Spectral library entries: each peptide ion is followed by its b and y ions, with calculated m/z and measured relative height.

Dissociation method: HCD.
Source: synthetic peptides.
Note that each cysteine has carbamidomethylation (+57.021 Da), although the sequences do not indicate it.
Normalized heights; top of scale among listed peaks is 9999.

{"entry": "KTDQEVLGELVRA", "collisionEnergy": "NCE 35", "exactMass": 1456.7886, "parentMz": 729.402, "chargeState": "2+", "peaks": [[230.15, 2438, "b2"], [246.16, 1993, "y2"], [345.18, 3878, "b3"], [345.22, 1355, "y3"], [351.18, 69, "b6²⁺"], [379.23, 58, "y7²⁺"], [458.31, 4045, "y4"], [473.24, 656, "b4"], [587.35, 1121, "y5"], [602.28, 1231, "b5"], [644.37, 9806, "y6"], [684.88, 608, "b12²⁺"], [701.35, 1275, "b6"], [757.46, 9999, "y7"], [814.43, 675, "b7"], [856.53, 7349, "y8"], [871.45, 216, "b8"], [985.57, 4721, "y9"], [1000.49, 603, "b9"], [1113.63, 4630, "y10"], [1212.65, 176, "b11"], [1228.65, 3638, "y11"], [1329.70, 1089, "y12"]]}

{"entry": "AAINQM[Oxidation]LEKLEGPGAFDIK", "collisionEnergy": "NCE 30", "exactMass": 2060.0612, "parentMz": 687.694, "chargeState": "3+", "peaks": [[143.08, 2839, "b2"], [147.11, 3759, "y1"], [256.17, 1588, "b3"], [260.20, 7465, "y2"], [370.21, 1041, "b4"], [374.21, 2279, "y7²⁺"], [375.22, 1617, "y3"], [402.72, 1164, "y8²⁺"], [498.27, 844, "b5"], [508.27, 708, "b9²⁺"], [522.29, 1556, "y4"], [564.81, 427, "b10²⁺"], [587.83, 1445, "y11²⁺"], [593.33, 1315, "y5"], [629.33, 501, "b11²⁺"], [645.30, 1350, "b6"], [650.35, 2438, "y6"], [652.35, 794, "y12²⁺"], [708.89, 951, "y13²⁺"], [747.40, 4585, "y7"], [782.41, 2790, "y14²⁺"], [804.43, 9999, "y8"], [846.44, 2008, "y15²⁺"], [887.43, 2175, "b8"], [901.44, 1060, "b17²⁺"], [903.46, 6586, "y16²⁺"], [933.47, 3642, "y9"], [960.00, 2573, "y17²⁺"], [1015.52, 814, "b9"], [1046.55, 2142, "y10"], [1174.65, 824, "y11"]]}

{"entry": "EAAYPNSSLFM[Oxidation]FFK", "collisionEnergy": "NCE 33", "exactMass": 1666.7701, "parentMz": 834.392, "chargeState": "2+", "peaks": [[147.11, 669, "y1"], [201.09, 5048, "b2"], [272.12, 9999, "b3"], [294.18, 770, "y2"], [435.19, 509, "b4"], [441.25, 864, "y3"], [588.29, 1266, "y4"], [617.30, 3925, "y10²⁺"], [698.83, 860, "y11²⁺"], [735.35, 1689, "y5"], [848.44, 676, "y6"], [935.47, 1050, "y7"], [1022.50, 1656, "y8"], [1136.54, 1561, "y9"], [1233.60, 8842, "y10"], [1396.66, 513, "y11"], [1467.70, 163, "y12"]]}

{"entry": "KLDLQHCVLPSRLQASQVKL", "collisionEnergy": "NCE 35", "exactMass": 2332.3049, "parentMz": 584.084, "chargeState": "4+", "peaks": [[132.10, 5309, "y1"], [242.19, 1504, "b2"], [260.20, 5858, "y2"], [357.21, 785, "b3"], [368.21, 1599, "b6²⁺"], [448.23, 2989, "b7²⁺"], [497.76, 3062, "b8²⁺"], [554.30, 1749, "b9²⁺"], [587.33, 1725, "b15³⁺"], [598.36, 1036, "b5"], [613.86, 3764, "y11²⁺"], [616.34, 1854, "b16³⁺"], [670.41, 2118, "y12²⁺"], [698.05, 1417, "y18³⁺"], [719.94, 1386, "y13²⁺"], [724.40, 9999, "b12²⁺"], [735.41, 2615, "b6"], [735.74, 1418, "y19³⁺"], [799.96, 1457, "y14²⁺"], [924.00, 2649, "b16²⁺"], [932.51, 944, "y16²⁺"], [988.03, 3422, "b17²⁺"]]}

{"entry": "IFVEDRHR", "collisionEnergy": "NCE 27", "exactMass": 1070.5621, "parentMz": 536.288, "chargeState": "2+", "peaks": [[175.12, 9999, "y1"], [261.16, 2433, "b2"], [292.16, 2474, "y4²⁺"], [312.18, 1786, "y2"], [360.23, 773, "b3"], [406.21, 809, "y6²⁺"], [468.28, 5571, "y3"], [479.75, 2502, "y7²⁺"], [604.30, 2355, "b5"], [712.35, 760, "y5"], [760.40, 1240, "b6"], [811.42, 1285, "y6"], [897.46, 6142, "b7"]]}

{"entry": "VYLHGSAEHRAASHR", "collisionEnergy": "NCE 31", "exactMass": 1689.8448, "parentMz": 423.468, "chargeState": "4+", "peaks": [[175.12, 1316, "y1"], [263.14, 344, "b2"], [417.73, 3300, "y7²⁺"], [439.22, 9999, "y12³⁺"], [476.91, 1637, "y13³⁺"], [517.77, 703, "y9²⁺"], [531.27, 3435, "y14³⁺"], [561.28, 1117, "y10²⁺"], [589.79, 9062, "y11²⁺"], [658.32, 4077, "y12²⁺"]]}

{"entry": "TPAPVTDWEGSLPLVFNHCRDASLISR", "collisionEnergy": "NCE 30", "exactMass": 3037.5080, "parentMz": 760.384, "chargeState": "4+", "peaks": [[175.12, 162, "y1"], [199.11, 408, "b2"], [270.14, 389, "b3"], [466.27, 407, "b5"], [525.60, 185, "y13³⁺"], [539.28, 215, "y9²⁺"], [563.29, 89, "y14³⁺"], [567.31, 87, "b6"], [595.65, 2817, "y15³⁺"], [607.81, 191, "y10²⁺"], [633.34, 221, "y16³⁺"], [646.39, 312, "y6"], [664.83, 286, "y11²⁺"], [682.34, 788, "b7"], [738.36, 1312, "y12²⁺"], [787.90, 1487, "y13²⁺"], [844.44, 908, "y14²⁺"], [868.42, 977, "b8"], [892.96, 9999, "y15²⁺"], [923.80, 64, "y24³⁺"], [949.51, 323, "y16²⁺"], [993.02, 273, "y17²⁺"], [997.46, 338, "b9"], [1021.53, 851, "y18²⁺"], [1054.48, 295, "b10"], [1077.55, 74, "y9"], [1086.05, 195, "y19²⁺"], [1139.56, 158, "b20²⁺"], [1141.52, 513, "b11"], [1236.61, 239, "y21²⁺"], [1254.60, 235, "b12"]]}

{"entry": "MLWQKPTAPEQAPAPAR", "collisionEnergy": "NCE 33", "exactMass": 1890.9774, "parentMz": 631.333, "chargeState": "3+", "peaks": [[175.12, 1496, "y1"], [245.13, 998, "b2"], [256.15, 1437, "y5²⁺"], [343.21, 1788, "y3"], [414.25, 688, "y4"], [431.21, 500, "b3"], [443.24, 269, "b7²⁺"], [468.75, 626, "y9²⁺"], [478.75, 168, "b8²⁺"], [511.30, 9999, "y5"], [559.27, 666, "b4"], [582.34, 2934, "y6"], [603.32, 474, "y12²⁺"], [667.36, 890, "y13²⁺"], [687.36, 325, "b5"], [710.39, 2110, "y7"], [824.43, 261, "y15²⁺"], [839.44, 1028, "y8"], [885.47, 201, "b7"], [936.49, 1493, "y9"], [956.50, 745, "b8"], [1007.53, 224, "y10"], [1108.57, 184, "y11"], [1182.60, 197, "b10"], [1205.63, 1576, "y12"]]}

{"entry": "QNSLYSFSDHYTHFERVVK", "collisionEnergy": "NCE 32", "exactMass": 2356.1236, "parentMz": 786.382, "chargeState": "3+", "peaks": [[147.11, 2170, "y1"], [173.13, 1146, "y3²⁺"], [243.11, 4123, "b2"], [330.14, 1976, "b3"], [501.35, 1313, "y4"], [630.39, 1310, "y5"], [658.35, 5932, "y10²⁺"], [759.38, 6205, "y12²⁺"], [777.46, 2297, "y6"], [876.43, 9999, "y14²⁺"], [914.52, 3923, "y7"], [927.42, 1444, "b8"], [957.96, 6425, "y15²⁺"], [1015.57, 6220, "y8"], [1178.63, 1811, "y9"]]}

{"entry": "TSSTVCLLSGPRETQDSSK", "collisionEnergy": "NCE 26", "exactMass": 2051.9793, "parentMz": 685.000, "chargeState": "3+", "peaks": [[147.11, 116, "y1"], [161.09, 2063, "y3²⁺"], [189.09, 2834, "b2"], [234.14, 125, "y2"], [276.12, 158, "b3"], [321.18, 485, "y3"], [377.17, 308, "b4"], [476.24, 277, "b5"], [524.26, 192, "y9²⁺"], [552.77, 1438, "y10²⁺"], [596.28, 1532, "y11²⁺"], [652.83, 1692, "y12²⁺"], [665.31, 61, "y6"], [709.37, 1813, "y13²⁺"], [789.38, 9999, "y14²⁺"], [838.92, 4824, "y15²⁺"], [889.44, 3506, "y16²⁺"], [932.96, 9023, "y17²⁺"], [976.47, 1107, "y18²⁺"], [1104.53, 62, "y10"], [1191.56, 142, "y11"], [1304.64, 42, "y12"]]}

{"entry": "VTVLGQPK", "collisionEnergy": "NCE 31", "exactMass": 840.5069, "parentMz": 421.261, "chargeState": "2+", "peaks": [[147.11, 699, "y1"], [201.12, 3942, "b2"], [244.17, 9999, "y2"], [271.67, 81, "y5²⁺"], [300.19, 114, "b3"], [321.20, 83, "y6²⁺"], [372.22, 242, "y3"], [429.25, 4372, "y4"], [542.33, 6943, "y5"], [641.40, 5829, "y6"], [742.45, 3379, "y7"]]}

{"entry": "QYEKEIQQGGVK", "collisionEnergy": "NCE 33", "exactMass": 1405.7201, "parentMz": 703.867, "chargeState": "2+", "peaks": [[147.11, 4492, "y1"], [246.18, 1567, "y2"], [292.13, 2971, "b2"], [303.20, 1410, "y3"], [360.22, 5380, "y4"], [421.17, 1788, "b3"], [488.28, 3415, "y5"], [493.79, 3257, "y9²⁺"], [558.31, 1230, "y10²⁺"], [616.34, 5912, "y6"], [639.84, 2125, "y11²⁺"], [678.31, 439, "b5"], [729.43, 8734, "y7"], [791.39, 861, "b6"], [858.47, 9999, "y8"], [919.45, 460, "b7"], [986.56, 6635, "y9"], [1115.61, 7543, "y10"], [1278.67, 397, "y11"]]}

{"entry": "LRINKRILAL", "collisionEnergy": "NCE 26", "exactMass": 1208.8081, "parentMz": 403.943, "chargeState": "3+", "peaks": [[132.10, 2284, "y1"], [203.14, 1042, "y2"], [249.16, 54, "b4²⁺"], [270.19, 75, "b2"], [383.28, 129, "b3"], [391.26, 600, "b6²⁺"], [447.80, 635, "b7²⁺"], [497.32, 89, "b4"], [504.35, 2780, "b8²⁺"], [539.86, 9999, "b9²⁺"], [548.87, 723, "y9²⁺"], [585.41, 122, "y5"]]}